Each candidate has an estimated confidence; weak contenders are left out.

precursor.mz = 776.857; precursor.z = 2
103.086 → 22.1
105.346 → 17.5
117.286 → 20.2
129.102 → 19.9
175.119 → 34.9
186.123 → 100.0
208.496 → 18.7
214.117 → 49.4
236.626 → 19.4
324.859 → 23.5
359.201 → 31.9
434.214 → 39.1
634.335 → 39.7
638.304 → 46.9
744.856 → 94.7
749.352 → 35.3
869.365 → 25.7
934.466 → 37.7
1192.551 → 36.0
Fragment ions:
ion	m/z
y1+ +R	175.119
y3+ +PS	359.201
y6+ +DFQ	749.352
y8+ +GK	934.466
y10+ +EE	1192.551
b2+ +NV	214.117
a2+	186.123
p-CH4SO++	744.856
Interpretation: NVM[+15.9949]EEGKDFQPSR, 99%
Mods: oxidation on M3 | Monoisotopic mass: 1551.6988 Da | Share of listed intensity explained: 59% | Cleavages seen: 6 of 12 | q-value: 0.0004 | Protein match: Coatomer subunit beta' (COPB2, P35606) | Location: 834-846 | Precursor neutral mass: 1551.699 Da | Order not fixed by the main ion series: N1-V2, G6-K7, D8-Q10, P11-S12

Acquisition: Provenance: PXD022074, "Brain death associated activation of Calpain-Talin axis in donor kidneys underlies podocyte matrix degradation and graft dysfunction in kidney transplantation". The specimen is from Homo sapiens. Experimental condition: run type: fraction series; material: kidney cortex biopsy, pooled; fraction: gel slice 06. The proteins had been digested by trypsin. Instrument | Q Exactive HF.